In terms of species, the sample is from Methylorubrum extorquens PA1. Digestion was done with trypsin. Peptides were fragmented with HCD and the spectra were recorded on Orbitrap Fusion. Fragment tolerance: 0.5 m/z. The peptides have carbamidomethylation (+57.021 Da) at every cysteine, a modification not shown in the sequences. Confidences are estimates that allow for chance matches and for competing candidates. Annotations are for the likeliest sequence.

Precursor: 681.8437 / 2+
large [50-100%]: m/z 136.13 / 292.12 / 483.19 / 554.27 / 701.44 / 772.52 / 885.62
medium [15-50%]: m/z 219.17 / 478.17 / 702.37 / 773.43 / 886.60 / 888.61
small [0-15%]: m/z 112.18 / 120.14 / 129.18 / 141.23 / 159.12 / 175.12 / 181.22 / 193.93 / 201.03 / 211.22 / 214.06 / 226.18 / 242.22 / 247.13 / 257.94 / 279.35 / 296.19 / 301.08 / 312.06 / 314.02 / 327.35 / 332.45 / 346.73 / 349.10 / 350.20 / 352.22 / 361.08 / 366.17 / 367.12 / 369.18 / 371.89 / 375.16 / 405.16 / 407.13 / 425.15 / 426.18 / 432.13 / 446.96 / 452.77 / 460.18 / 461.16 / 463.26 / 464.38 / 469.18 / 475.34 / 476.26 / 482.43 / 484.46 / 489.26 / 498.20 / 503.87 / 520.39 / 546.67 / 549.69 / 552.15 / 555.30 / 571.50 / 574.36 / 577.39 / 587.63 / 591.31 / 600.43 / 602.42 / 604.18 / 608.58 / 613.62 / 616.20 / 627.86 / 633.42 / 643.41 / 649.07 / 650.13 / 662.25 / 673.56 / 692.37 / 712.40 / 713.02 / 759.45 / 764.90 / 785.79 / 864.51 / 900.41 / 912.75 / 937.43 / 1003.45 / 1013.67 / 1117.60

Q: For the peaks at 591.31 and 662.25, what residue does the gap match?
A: The observed gap, 70.94, agrees with the residue mass of alanine (A), 71.04.

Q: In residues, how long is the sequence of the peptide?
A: It contains 13 residues.

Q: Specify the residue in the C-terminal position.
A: It is arginine (R).

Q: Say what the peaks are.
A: {"175.12": "y1", "369.18": "y3", "426.18": "y4", "483.19": "y5", "554.27": "y6", "701.44": "y7", "772.52": "y8", "885.62": "y9", "1013.67": "y10", "350.20": "b3", "478.17": "b4", "591.31": "b5", "662.25": "b6", "937.43": "b9", "352.22": "y3-NH3", "460.18": "b4-H2O", "461.16": "b4-NH3", "574.36": "b5-NH3", "159.12": "a2", "120.14": "imm(F)", "136.13": "imm(Y)", "555.30": "y6 13C", "702.37": "y7 13C", "773.43": "y8 13C", "886.60": "y9 13C"}

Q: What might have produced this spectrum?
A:
  ADYQLAFAGGPPR (very high)

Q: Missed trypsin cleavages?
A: The peptide contains none.

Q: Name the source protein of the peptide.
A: Class I SAM-dependent methyltransferase (KEC54_08535, A0AAX3WLL0), residues 79 to 91; it is shared, with other genes numbering 1.

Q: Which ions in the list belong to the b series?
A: b3, b4, b5, b6 and b9.

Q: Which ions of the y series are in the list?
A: y1, y3, y4, y5, y6, y7, y8, y9 and y10.